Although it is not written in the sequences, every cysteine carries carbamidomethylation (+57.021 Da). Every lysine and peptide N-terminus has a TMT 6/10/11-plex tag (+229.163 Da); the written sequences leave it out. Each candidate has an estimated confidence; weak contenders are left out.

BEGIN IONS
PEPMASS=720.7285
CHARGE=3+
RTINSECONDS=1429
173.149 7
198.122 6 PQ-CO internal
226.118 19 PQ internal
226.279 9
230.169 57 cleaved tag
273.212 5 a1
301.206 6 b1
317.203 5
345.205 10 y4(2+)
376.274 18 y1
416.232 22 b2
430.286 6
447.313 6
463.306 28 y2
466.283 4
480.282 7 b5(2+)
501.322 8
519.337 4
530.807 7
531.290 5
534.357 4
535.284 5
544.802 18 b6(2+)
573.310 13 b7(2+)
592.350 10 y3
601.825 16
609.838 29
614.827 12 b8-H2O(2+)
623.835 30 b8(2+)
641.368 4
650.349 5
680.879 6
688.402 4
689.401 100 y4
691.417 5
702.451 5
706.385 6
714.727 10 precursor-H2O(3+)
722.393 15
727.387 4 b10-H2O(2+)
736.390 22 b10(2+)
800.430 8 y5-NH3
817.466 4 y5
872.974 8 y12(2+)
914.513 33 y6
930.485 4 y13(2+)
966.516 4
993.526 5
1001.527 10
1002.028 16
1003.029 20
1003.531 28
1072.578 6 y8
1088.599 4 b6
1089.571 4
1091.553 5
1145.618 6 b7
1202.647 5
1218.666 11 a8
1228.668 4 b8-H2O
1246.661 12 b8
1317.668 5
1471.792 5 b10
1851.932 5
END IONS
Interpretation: ADGKEEGTPQPESK (99%)
Modified residues: only the fixed ones
Error: -1.9 ppm
Explained intensity: 65%
Bond coverage: 11 of 13
Protein match: AT-rich interactive domain-containing protein 1B (ARID1B, Q8NFD5)
Residues: 1100-1113
Species: Homo sapiens
Measured neutral mass: 2159.164 Da
Order taken from the database: G3-E5

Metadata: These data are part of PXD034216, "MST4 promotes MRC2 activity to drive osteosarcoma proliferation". Sample: Homo sapiens. Sample details: strain: SaOS-2; material: osteosarcoma cells; tmt mix: MST4 overexpression and empty vector control, three replicates each. Proteolytic enzyme: trypsin. Acquisition details: instrument Orbitrap Fusion, fragmentation HCD.